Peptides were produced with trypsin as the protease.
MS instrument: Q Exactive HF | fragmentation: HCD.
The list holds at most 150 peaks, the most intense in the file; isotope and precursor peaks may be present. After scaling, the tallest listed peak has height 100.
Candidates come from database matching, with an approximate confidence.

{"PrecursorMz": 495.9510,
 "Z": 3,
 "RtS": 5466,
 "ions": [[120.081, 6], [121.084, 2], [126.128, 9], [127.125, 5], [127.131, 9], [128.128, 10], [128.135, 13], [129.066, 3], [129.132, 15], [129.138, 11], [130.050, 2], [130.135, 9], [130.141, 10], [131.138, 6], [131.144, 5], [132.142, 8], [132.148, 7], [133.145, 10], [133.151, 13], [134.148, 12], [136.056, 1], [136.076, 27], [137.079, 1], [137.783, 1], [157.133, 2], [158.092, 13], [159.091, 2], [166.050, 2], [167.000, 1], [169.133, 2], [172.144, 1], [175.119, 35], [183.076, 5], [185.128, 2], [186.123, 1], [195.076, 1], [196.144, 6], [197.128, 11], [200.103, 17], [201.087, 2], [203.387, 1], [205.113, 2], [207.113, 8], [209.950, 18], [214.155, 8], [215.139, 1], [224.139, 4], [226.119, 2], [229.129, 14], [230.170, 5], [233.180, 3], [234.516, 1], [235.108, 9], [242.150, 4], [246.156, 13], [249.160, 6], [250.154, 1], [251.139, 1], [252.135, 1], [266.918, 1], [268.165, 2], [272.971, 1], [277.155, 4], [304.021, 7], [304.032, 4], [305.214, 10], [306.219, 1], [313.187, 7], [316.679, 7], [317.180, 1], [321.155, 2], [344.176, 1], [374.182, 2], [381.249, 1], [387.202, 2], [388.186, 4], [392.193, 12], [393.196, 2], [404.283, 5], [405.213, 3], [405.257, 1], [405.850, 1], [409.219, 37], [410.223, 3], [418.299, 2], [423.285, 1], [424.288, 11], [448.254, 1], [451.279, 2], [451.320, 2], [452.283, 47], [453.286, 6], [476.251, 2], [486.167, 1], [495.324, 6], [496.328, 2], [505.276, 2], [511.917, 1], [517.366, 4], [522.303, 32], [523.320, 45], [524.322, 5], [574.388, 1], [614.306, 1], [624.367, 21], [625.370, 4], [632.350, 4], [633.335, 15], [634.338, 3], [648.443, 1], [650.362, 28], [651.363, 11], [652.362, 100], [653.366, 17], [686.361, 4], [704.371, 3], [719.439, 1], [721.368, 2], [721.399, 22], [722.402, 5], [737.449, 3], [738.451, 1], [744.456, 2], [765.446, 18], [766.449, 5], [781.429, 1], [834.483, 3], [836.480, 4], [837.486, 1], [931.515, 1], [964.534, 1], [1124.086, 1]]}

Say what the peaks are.
120.081 imm(F), 121.084 imm(F) 13C, 126.128 reporter ion, 127.125 reporter ion, 127.131 reporter ion, 128.128 reporter ion, 128.135 reporter ion, 129.132 reporter ion, 129.138 reporter ion, 130.135 reporter ion, 130.141 reporter ion, 131.138 reporter ion, 131.144 reporter ion, 132.142 reporter ion, 132.148 reporter ion, 133.145 reporter ion, 133.151 reporter ion, 134.148 reporter ion, 136.076 imm(Y), 137.079 imm(Y) 13C, 157.133 internal LA-CO, 158.092 y1-NH3+, 175.119 y1+, 183.076 internal AE-H2O, 185.128 internal LA, 200.103 internal AQ, 201.087 internal AE, 205.113 y3++, 207.113 internal YA-CO, 214.155 internal QI-CO, 229.129 y2-NH3+, 235.108 internal YA, 242.150 internal QI, 246.156 y2+, 249.160 internal IY-CO, 277.155 internal IY, 305.214 whole tag, 306.219 whole tag 13C, 313.187 internal LAQ, 392.193 y3-NH3+, 393.196 y3-NH3+ 13C, 405.213 internal QIY, 409.219 y3+, 410.223 y3+ 13C, 424.288 a1+, 452.283 b1+, 453.286 b1+ 13C, 476.251 internal AQIY, 505.276 y4-NH3+, 522.303 y4+, 523.320 b2+, 524.322 b2+ 13C, 624.367 a3+, 625.370 a3+ 13C, 633.335 y5-NH3+, 634.338 y5-NH3+ 13C, 650.362 y5+, 651.363 y5+ 13C, 652.362 b3+, 653.366 b3+ 13C, 704.371 y6-NH3+, 721.399 y6+, 722.402 y6+ 13C, 737.449 a4+, 738.451 a4+ 13C, 765.446 b4+, 766.449 b4+ 13C, 834.483 y7+, 836.480 b5+, 837.486 b5+ 13C, 964.534 b6+

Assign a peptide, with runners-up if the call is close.
1) [TMTpro]-FAELAQIYAR 99%

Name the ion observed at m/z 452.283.
m/z 452.283 corresponds to b1+, i.e. the first residue (F), charge 1+.

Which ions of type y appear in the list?
y1, y2, y3, y4, y5, y6 and y7.

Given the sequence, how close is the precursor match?
The calculated m/z is 495.9510, so the error is 0.0 ppm.

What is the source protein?
Omega-amidase NIT2 (Nit2, Q497B0), residues 158 to 167.